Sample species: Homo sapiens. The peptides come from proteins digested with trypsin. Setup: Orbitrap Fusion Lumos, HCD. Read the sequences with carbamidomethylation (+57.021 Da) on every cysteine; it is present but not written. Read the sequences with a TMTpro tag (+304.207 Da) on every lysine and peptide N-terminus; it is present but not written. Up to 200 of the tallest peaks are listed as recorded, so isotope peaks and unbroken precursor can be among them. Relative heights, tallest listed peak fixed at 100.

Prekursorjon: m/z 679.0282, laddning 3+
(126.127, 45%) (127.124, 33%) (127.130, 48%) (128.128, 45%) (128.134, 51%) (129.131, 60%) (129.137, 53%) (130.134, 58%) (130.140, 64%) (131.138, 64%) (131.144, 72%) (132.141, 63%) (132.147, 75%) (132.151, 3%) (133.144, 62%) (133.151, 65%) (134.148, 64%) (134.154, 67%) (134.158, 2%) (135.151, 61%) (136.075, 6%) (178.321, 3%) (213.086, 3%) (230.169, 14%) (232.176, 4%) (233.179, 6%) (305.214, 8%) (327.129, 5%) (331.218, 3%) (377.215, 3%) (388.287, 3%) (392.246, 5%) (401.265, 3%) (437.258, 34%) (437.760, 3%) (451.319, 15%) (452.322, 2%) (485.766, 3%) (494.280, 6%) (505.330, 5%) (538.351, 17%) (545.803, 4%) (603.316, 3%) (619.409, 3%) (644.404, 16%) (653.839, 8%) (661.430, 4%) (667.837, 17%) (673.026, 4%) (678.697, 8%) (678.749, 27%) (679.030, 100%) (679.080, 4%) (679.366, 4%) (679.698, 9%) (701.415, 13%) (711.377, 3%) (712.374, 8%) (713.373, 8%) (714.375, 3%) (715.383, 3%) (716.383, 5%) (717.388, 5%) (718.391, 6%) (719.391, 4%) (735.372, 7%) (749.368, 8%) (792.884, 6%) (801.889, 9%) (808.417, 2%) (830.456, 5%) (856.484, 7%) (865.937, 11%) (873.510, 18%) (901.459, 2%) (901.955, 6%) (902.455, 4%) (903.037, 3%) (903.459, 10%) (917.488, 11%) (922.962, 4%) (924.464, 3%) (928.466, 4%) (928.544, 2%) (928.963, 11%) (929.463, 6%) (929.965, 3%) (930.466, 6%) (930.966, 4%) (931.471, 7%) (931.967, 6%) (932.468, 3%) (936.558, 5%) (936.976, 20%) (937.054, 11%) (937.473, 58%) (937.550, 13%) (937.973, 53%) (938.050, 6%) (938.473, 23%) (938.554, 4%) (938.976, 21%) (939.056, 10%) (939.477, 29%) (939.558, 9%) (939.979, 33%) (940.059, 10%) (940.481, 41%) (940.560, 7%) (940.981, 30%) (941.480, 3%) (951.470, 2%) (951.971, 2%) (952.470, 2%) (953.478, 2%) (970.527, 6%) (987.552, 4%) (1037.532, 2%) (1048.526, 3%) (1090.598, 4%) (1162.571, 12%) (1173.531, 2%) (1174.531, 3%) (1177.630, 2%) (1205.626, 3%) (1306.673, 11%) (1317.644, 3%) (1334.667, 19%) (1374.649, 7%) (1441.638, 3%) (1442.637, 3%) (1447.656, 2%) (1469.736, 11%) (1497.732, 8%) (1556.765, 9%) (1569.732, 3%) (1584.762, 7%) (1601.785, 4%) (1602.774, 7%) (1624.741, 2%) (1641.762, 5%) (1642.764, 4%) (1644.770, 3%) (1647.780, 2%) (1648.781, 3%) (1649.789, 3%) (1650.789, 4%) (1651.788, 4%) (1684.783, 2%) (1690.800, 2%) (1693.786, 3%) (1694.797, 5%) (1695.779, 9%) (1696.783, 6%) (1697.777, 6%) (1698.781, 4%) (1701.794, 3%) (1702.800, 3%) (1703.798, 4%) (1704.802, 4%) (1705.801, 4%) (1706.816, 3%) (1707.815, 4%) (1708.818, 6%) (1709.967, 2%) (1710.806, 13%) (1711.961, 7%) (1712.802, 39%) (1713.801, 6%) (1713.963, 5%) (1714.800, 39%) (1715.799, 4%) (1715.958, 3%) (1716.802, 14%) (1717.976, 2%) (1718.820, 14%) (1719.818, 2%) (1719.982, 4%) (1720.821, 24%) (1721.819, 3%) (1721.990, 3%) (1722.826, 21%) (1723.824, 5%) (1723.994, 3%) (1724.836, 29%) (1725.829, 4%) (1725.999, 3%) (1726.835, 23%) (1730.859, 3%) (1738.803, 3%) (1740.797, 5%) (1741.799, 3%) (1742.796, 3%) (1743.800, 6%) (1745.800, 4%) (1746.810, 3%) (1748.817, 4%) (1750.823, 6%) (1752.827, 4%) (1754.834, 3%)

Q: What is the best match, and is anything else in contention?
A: SIRPDNMSEYSK
Chance of being right: 99%

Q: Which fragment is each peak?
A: 126.127 = reporter ion, 127.124 = reporter ion, 127.130 = reporter ion, 128.128 = reporter ion, 128.134 = reporter ion, 129.131 = reporter ion, 129.137 = reporter ion, 130.134 = reporter ion, 130.140 = reporter ion, 131.138 = reporter ion, 131.144 = reporter ion, 132.141 = reporter ion, 132.147 = reporter ion, 132.151 = reporter ion, 133.144 = reporter ion, 133.151 = reporter ion, 134.148 = reporter ion, 134.154 = reporter ion, 134.158 = reporter ion, 135.151 = reporter ion, 136.075 = imm Y, 305.214 = whole tag, 327.129 = internal PDN, 331.218 = b3++, 392.246 = b1, 437.258 = b5++, 437.760 = b5++ iso1, 451.319 = y1, 452.322 = y1 iso1, 485.766 = b6-NH3++, 494.280 = b6++, 505.330 = b2, 538.351 = y2, 603.316 = b8++, 644.404 = b3-NH3, 661.430 = b3, 667.837 = b9++, 673.026 = prec-H2O+++, 679.030 = prec+++, 679.366 = prec+++ iso1, 679.698 = prec+++ iso2, 701.415 = y3, 749.368 = b10++, 792.884 = b11++, 830.456 = y4, 856.484 = b5-NH3, 873.510 = b5, 917.488 = y5, 970.527 = b6-NH3, 987.552 = b6, 1048.526 = y6, 1162.571 = y7, 1177.630 = a8, 1205.626 = b8, 1306.673 = a9, 1317.644 = b9-NH3, 1334.667 = b9, 1374.649 = y9, 1469.736 = a10, 1497.732 = b10, 1556.765 = a11, 1584.762 = b11

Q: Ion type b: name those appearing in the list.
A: b1, b2, b3, b5, b6, b8, b9, b10 and b11.